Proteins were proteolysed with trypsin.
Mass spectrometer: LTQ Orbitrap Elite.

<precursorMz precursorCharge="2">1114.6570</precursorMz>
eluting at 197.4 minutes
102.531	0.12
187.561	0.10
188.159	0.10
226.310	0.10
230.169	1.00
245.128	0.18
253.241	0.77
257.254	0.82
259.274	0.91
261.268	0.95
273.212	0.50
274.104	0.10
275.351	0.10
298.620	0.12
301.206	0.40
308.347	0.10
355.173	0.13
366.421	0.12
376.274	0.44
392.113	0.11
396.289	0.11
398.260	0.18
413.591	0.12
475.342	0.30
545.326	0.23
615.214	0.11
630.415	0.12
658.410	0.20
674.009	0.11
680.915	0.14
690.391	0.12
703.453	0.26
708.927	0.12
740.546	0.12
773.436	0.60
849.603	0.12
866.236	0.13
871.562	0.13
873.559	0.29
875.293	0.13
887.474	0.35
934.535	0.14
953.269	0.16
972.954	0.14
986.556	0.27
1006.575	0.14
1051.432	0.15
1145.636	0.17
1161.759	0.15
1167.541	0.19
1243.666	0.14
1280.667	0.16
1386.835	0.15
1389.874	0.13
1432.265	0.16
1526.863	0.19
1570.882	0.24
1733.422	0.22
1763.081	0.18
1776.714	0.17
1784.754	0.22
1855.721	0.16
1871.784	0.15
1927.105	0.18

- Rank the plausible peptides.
  [+229.1629]-APFIDNVQQLGLEVVK[+229.1629]
Probability correct: 99%

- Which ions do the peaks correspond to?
  230.17 -> intact tag; 273.21 -> a1; 301.21 -> b1; 376.27 -> y1; 398.26 -> b2; 475.34 -> y2; 545.33 -> b3; 630.42 -> a4; 658.41 -> b4; 703.45 -> y4; 773.44 -> b5; 873.56 -> y6; 887.47 -> b6; 986.56 -> b7; 1570.88 -> y12

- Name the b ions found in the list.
  b1, b2, b3, b4, b5, b6 and b7.

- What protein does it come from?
  Twinfilin (MGAL_10B039668, A0A8B6C4B5), residues 106 to 121.